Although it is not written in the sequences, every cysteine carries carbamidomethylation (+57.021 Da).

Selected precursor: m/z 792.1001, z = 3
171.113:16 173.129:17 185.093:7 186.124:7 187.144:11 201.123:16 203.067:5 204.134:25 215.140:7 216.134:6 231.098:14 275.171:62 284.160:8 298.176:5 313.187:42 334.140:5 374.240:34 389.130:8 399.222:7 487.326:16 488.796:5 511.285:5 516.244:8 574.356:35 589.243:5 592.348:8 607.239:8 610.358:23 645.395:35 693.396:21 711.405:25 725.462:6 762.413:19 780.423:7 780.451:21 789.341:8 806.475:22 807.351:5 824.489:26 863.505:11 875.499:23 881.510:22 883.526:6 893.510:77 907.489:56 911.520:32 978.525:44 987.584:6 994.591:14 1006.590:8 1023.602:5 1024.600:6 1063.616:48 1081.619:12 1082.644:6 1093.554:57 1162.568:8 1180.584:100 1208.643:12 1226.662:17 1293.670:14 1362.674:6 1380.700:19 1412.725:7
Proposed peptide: GLPSKPTVTLSLSDADFASLVAGK [high, 99%]
Precursor error: -0.3 ppm | Cleavages seen: 14 of 23 | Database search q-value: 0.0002 | Organism: Verticillium dahliae
Marked peaks:
y2: 204.134
y3: 275.171
y4: 374.240
y5: 487.326
y6: 574.356
y7: 645.395
y9: 907.489
y10: 978.525
y11: 1093.554
y12: 1180.584
y13: 1293.670
y14: 1380.700
b2: 171.113
b9: 881.510
b10: 994.591
b11: 1081.619
y2-H2O: 186.124
y12-H2O: 1162.568
b9-H2O: 863.505
b10-H2O^2+: 488.796
b11-H2O: 1063.616
int(TV-CO): 173.129
int(PS): 185.093
int(TL-CO): 187.144
int(TV): 201.123
int(SD): 203.067
int(TL): 215.140
int(SK): 216.134
int(LPS): 298.176
int(PSK): 313.187
int(ADF): 334.140
int(SDAD): 389.130
int(PTVT): 399.222
int(PSKPT): 511.285
int(PSKPTV): 610.358

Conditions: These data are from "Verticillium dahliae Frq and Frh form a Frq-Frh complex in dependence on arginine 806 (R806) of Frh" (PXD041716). Derived from Verticillium dahliae JR2. Recorded for this sample: strain: JR2; material: mycelium; medium: simulated xylem medium; time: 2 days; extract: GFP pull-down eluate. Proteins were proteolysed with trypsin. Data were collected on Q Exactive HF. Peaks come from MaxQuant's processed lists, in which most multiply charged fragments are given as 1+.